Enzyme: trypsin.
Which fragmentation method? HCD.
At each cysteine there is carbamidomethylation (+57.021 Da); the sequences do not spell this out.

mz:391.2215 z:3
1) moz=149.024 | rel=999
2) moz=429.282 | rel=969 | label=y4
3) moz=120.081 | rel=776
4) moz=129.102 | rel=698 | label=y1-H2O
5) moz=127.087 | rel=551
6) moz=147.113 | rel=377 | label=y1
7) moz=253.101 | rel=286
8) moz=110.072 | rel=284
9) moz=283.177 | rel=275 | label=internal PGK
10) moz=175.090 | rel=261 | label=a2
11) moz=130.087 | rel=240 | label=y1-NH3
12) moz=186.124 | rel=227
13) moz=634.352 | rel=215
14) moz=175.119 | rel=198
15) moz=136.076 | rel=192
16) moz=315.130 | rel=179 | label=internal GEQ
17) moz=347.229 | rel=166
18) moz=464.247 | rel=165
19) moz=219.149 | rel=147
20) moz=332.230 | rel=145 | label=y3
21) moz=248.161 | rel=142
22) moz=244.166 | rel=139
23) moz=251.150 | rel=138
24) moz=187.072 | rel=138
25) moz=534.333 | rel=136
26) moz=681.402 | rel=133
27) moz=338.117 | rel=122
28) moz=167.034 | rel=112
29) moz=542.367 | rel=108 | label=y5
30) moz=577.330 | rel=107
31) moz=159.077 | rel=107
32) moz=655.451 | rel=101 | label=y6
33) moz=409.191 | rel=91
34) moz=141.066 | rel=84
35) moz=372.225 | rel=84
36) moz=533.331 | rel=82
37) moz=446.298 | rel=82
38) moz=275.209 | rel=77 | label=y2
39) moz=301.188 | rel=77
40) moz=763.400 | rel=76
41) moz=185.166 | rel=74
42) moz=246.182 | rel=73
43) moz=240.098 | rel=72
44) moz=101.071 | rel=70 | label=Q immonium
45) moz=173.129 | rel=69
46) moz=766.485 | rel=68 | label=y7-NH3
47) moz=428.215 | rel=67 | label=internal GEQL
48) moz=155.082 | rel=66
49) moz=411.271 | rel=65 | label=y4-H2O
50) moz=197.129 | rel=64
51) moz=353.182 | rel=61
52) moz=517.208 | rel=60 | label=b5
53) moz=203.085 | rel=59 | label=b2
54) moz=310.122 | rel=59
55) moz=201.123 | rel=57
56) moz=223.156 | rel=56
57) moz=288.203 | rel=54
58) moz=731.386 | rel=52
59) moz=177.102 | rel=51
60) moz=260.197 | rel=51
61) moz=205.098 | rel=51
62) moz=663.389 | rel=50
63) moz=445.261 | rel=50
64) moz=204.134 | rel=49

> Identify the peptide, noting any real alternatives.
AMGEQLLPGKK
Probability: 99%

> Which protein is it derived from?
Pumilio homolog 1 (PUM1, Q14671, Homo sapiens), residues 141 to 151.

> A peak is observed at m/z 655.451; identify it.
The peak at m/z 655.451 is the ion y6, which here means the last 6 residues (LLPGKK), charge 1+.

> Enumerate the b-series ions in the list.
b2 and b5.